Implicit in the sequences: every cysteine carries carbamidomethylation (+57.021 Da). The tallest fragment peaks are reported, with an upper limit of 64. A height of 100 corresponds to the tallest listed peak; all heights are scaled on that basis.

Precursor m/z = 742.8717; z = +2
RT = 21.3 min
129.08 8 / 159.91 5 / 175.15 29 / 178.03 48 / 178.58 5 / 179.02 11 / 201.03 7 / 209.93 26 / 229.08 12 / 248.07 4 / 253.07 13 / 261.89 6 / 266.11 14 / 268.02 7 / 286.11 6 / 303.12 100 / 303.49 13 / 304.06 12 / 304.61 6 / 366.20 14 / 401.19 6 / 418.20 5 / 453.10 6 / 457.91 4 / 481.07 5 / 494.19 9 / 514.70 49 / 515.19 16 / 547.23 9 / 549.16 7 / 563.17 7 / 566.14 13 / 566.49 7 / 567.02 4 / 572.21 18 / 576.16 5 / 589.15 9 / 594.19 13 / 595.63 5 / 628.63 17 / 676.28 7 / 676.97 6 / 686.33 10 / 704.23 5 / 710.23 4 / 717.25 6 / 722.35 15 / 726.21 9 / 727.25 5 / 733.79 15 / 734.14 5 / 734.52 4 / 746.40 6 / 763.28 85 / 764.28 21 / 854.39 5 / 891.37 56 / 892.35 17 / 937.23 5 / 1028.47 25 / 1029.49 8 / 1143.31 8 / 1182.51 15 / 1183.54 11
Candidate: LDLDHKSEEDKR - very high
Mods: none
Precursor error: +1.5 ppm
Bond coverage: 11 of 11
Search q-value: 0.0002
Annotation: y1 (175.15); a2 (201.03); b2 (229.08); y2-NH3 (286.11); y2 (303.12); y3-NH3 (401.19); y3 (418.20); y8^2 (514.70); y4 (547.23); y9^2 (572.21); b5-H2O (576.16); b5 (594.19); y5 (676.28); y11^2 (686.33); b6 (722.35); precursor-H2O^2 (733.79); y6 (763.28); y6 M+1 (764.28); y7 (891.37); y7 M+1 (892.35); y8 (1028.47); y8 M+1 (1029.49); b10 (1182.51); b10 M+1 (1183.54)

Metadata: Enzyme: trypsin. Precursor fragmentation: HCD. Fragments were measured at unit resolution, so match them within 0.5 m/z.